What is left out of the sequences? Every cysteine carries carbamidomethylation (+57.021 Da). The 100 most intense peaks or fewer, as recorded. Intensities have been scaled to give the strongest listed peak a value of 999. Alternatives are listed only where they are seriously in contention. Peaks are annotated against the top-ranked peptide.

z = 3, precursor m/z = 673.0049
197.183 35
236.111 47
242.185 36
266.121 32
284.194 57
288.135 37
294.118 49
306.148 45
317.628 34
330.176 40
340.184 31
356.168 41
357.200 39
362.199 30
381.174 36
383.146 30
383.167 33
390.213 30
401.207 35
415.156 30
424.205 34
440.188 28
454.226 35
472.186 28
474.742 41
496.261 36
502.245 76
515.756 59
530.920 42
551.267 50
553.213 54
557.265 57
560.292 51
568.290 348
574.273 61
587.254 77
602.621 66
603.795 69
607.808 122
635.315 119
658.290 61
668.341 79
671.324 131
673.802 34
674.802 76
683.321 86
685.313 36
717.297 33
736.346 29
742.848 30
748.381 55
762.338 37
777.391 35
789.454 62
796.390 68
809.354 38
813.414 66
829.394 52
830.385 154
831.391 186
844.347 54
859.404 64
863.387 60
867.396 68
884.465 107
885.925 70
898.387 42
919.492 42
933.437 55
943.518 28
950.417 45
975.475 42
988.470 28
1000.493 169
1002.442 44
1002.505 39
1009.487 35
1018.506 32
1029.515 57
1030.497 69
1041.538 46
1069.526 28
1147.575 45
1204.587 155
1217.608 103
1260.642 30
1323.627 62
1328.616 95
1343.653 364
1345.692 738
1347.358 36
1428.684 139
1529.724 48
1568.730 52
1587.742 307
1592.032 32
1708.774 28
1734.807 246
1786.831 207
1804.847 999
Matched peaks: y4 568.290, y5 683.321, y6 830.385, y8 1000.493, y9 1147.575, y9²⁺ 574.273, y10 1204.587, y11²⁺ 671.324, y12 1428.684, y13 1529.724, y15²⁺ 867.396, y16 1804.847, b3 284.194, b8 813.414, y4-NH3 551.267, y11-H2O 1323.627, y14-H2O 1568.730, y16-H2O 1786.831, internal GTSH 383.167
First choice: LVAFGTSHGFGLFDHQQR (firm)
PTMs: none | Monoisotopic mass: 2015.9966 Da | Precursor mass error: -1.8 ppm | Intensity explained: 35% | Bonds covered: 11 of 17 | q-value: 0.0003 | Residues the ladder does not order: L1-V2, F4-G5, G11-L12, H15-R18

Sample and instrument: The material is from Mus musculus. Peptides were generated by digestion with trypsin. Data acquired on timsTOF Pro. Fragment peaks have been charge-reduced to 1+ wherever their charge could be determined.